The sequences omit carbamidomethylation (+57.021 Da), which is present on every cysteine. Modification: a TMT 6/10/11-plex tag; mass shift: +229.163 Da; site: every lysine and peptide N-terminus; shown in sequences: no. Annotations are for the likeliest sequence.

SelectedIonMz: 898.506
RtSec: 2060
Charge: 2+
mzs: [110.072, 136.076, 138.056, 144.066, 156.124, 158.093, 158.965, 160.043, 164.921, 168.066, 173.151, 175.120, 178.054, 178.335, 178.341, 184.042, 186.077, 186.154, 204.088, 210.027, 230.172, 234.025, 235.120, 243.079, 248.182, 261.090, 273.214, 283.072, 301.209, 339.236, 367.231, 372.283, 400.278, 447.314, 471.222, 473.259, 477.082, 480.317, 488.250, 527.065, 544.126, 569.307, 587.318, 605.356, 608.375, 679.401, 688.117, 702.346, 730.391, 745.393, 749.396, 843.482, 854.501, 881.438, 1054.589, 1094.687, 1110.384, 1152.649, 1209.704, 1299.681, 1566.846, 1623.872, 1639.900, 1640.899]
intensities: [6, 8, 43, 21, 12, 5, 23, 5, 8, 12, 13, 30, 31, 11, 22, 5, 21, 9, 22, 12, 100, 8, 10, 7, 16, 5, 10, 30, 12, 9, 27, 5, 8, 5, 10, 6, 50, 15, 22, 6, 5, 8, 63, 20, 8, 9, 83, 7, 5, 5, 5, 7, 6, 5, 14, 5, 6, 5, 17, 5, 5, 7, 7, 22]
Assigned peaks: 110.072 Imm-H, 158.093 y1-NH3, 175.120 y1, 230.172 intact tag, 339.236 a1, 367.231 b1, 471.222 y4-NH3, 480.317 b2, 488.250 y4, 569.307 y5-H2O, 587.318 y5, 605.356 b6^2, 608.375 b3, 702.346 y6, 1094.687 b5, 1209.704 b6, 1299.681 y9-NH3
Peptide matches:
* HIQKEDVPSER (99%)
Elemental formula: C72[13C]8H132N20[15N]2O24 | Intensity explained: 35% | Observed mass: 1794.997 Da | Stretches of unproven order: K4-E5, P8-E10

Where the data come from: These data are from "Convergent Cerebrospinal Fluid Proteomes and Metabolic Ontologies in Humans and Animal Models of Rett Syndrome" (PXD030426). Species in the dataset: Homo sapiens and Rattus norvegicus. The study compares proteomes of wild type and Mecp2 knockout rat cortex, hippocampus and cerebrospinal fluid at postnatal day 25, cerebrospinal fluid of Rett syndrome patients before and after recombinant IGF-1 treatment, and LUHMES neurons carrying Mecp2 knockout or disease-associated point mutations. Tissue and cell samples were TMT-labelled; cerebrospinal fluid was measured label-free. Only two TMT pooled runs are deposited here. Proteins were cut into peptides with trypsin. The fragmentation method was HCD, and the measurements were made on Orbitrap Fusion Lumos.